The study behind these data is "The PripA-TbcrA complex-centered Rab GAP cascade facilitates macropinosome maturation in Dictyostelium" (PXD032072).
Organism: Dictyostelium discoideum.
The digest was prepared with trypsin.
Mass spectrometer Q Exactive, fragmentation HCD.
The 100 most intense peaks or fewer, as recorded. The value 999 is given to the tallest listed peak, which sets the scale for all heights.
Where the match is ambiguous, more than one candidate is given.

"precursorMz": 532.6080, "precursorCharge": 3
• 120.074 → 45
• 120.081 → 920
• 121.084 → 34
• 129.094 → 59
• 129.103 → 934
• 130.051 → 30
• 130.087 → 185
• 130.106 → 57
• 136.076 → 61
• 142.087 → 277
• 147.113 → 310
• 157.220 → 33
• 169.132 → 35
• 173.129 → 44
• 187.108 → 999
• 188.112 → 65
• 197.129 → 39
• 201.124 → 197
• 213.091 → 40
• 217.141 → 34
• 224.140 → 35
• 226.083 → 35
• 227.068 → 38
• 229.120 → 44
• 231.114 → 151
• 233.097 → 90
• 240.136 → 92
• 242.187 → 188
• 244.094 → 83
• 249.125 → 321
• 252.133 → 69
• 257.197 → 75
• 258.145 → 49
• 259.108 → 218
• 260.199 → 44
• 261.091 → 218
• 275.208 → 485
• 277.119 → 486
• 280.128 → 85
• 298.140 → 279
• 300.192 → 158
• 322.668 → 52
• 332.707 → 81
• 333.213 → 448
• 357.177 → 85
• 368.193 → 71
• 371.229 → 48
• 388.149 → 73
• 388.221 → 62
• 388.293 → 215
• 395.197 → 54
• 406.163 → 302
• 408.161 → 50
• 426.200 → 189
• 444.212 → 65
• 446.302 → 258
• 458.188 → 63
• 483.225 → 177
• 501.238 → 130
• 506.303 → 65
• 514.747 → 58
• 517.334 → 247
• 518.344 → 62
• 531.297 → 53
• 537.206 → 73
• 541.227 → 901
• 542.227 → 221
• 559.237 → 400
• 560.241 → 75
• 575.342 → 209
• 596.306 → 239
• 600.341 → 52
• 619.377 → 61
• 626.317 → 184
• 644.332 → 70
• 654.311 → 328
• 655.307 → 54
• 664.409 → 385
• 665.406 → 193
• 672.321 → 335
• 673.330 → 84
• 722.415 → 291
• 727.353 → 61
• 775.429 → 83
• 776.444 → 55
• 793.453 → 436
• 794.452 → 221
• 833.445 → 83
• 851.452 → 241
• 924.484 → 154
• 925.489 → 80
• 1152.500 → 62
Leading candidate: EK(+58.01)QDLMEFEIKK (medium, 65%)
Neutral mass: 1594.802 Da
Identified fragments: imm(F) at 120.081, imm(F) isotope at 121.084, y1-H2O at 129.103, y1-NH3 at 130.087, y1-H2O isotope at 130.106, y1 at 147.113, internal-DL-CO at 201.124, internal-DL at 229.120, internal-ME-CO at 233.097, internal-IK at 242.187, internal-QD at 244.094, internal-EF-CO at 249.125, y2-H2O at 257.197, internal-EF-H2O at 259.108, internal-ME at 261.091, y2 at 275.208, internal-EF at 277.119, b2-H2O at 298.140, y5(2+) at 332.707, internal-QDL at 357.177, internal-EIK at 371.229, internal-EFE-H2O at 388.149, y6-H2O(2+) at 388.221, y3 at 388.293, internal-EFE at 406.163, internal-MEF at 408.161, b3-H2O at 426.200, b3 at 444.212, b7-NH3(2+) at 458.188, y4 at 517.334, internal-MEFE at 537.206, b4-H2O at 541.227, b4-H2O isotope at 542.227, b4 at 559.237, b4 isotope at 560.241, b5-H2O at 654.311, y5 at 664.409, y5 isotope at 665.406, b5 at 672.321, b5 isotope at 673.330, y6-H2O at 775.429, y6 at 793.453, y6 isotope at 794.452, y7 at 924.484, y7 isotope at 925.489